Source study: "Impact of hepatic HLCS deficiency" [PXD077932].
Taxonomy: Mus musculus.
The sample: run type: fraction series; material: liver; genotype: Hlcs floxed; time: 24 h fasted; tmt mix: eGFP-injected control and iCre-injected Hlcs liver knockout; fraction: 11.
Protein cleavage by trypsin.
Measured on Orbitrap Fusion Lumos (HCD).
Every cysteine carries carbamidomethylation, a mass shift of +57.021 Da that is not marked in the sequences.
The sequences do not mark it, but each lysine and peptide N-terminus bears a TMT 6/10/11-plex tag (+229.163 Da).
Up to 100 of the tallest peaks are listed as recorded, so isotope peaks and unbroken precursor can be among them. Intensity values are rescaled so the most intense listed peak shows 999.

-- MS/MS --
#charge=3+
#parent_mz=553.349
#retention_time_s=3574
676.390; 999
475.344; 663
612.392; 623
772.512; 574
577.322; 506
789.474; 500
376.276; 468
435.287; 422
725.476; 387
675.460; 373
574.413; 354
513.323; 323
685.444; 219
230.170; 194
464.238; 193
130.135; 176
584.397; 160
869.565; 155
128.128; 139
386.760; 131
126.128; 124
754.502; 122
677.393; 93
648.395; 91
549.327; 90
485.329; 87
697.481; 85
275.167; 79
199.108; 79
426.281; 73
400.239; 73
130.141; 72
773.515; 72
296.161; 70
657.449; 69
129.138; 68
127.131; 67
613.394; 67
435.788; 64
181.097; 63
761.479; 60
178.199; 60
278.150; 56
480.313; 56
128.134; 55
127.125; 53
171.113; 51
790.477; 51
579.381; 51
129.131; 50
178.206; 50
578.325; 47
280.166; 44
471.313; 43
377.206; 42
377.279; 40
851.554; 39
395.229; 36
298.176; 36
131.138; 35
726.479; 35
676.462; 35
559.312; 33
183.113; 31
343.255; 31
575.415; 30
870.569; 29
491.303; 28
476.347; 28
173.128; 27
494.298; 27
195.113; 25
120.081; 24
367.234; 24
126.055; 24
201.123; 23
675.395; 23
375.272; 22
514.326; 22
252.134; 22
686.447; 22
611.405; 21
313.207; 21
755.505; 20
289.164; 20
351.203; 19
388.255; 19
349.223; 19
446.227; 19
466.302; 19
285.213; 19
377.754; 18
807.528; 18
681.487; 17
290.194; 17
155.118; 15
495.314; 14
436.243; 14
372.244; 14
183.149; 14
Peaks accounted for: tag reporter (126.13); tag reporter (127.13); tag reporter (127.13); tag reporter (128.13); tag reporter (128.13); tag reporter (129.13); tag reporter (129.14); tag reporter (130.14); tag reporter (130.14); tag reporter (131.14); PT-CO internal (171.11); SL-CO internal (173.13); PT-H2O internal (181.10); SL-H2O internal (183.11); PP internal (195.11); PT internal (199.11); SL internal (201.12); whole tag (230.17); PPT-H2O internal (278.15); PTV-H2O internal (280.17); PPT internal (296.16); PTV internal (298.18); y1 (376.28); b1 (377.21); y1 M+1 (377.28); y5-H2O^2+ (377.75); y5^2+ (386.76); PPTV internal (395.23); b2-CH4SO (400.24); y6-H2O^2+ (426.28); y6^2+ (435.29); y6^2+ M+1 (435.79); a2 (436.24); b2-H2O (446.23); b2 (464.24); y2 (475.34); y2 M+1 (476.35); PPTVV internal (494.30); b3-CH4SO (513.32); b3-CH4SO M+1 (514.33); a3 (549.33); b3-H2O (559.31); y3 (574.41); y3 M+1 (575.42); b3 (577.32); b3 M+1 (578.33); b4-CH4SO (612.39); b4-CH4SO M+1 (613.39); a4 (648.40); y4-H2O (657.45); y4 (675.46); b4 (676.39); y4 M+1 (676.46); b4 M+1 (677.39); b5-CH4SO (725.48); b5-CH4SO M+1 (726.48); y5-H2O (754.50); y5-H2O M+1 (755.51); a5 (761.48); y5 (772.51); y5 M+1 (773.52); b5 (789.47); b5 M+1 (790.48); y6-H2O (851.55); y6 (869.57); y6 M+1 (870.57)
Candidate: M(ox)SLVLPPTVVK (99%)
Elemental formula: C71[13C]8H138N14[15N]2O19S | Share of listed intensity explained: 88% | Backbone bonds with an ion: 10 of 10 | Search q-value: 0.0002 | Order not fixed by the main ion series: none